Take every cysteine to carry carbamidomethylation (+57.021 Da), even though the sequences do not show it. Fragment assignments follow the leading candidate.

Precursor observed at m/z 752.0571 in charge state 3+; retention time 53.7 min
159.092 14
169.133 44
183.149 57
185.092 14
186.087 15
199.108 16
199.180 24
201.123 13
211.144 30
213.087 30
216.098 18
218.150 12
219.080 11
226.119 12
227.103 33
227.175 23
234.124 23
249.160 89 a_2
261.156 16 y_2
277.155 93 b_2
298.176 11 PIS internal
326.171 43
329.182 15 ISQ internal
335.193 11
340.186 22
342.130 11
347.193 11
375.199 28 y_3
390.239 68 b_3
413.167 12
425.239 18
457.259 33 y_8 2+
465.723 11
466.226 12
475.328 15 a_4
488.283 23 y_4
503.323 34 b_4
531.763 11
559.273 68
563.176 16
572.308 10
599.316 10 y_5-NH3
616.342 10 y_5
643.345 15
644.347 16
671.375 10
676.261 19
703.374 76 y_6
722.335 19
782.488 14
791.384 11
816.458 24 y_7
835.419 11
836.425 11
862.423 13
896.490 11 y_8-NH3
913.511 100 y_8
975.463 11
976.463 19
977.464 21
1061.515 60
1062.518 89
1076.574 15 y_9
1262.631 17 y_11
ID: YILILGDGM[Oxidation]ADYPISQLNNK 99%
PTMs: oxidation on M9; Calculated monoisotopic mass: 2253.1351 Da; Intensity explained: 41%; Source protein: Proposed homoserine kinase (Cthe_1292, A3DEZ5); Measured neutral mass: 2253.149 Da; Residues whose order the peaks leave open: Y1-I2, L5-M9, A10-D11, N19-K20

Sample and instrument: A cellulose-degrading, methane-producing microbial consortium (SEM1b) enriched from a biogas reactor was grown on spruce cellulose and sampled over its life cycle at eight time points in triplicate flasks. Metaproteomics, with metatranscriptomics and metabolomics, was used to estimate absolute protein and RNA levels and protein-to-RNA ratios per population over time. The sample: organism: SEM1b microbial consortium (Ruminiclostridium thermocellum, Coprothermobacter proteolyticus, Methanothermobacter thermautotrophicus and others); material: cells from culture; medium: spruce cellulose medium; time: 23 h. Peptides were generated by digestion with trypsin. Acquired on Q Exactive with HCD.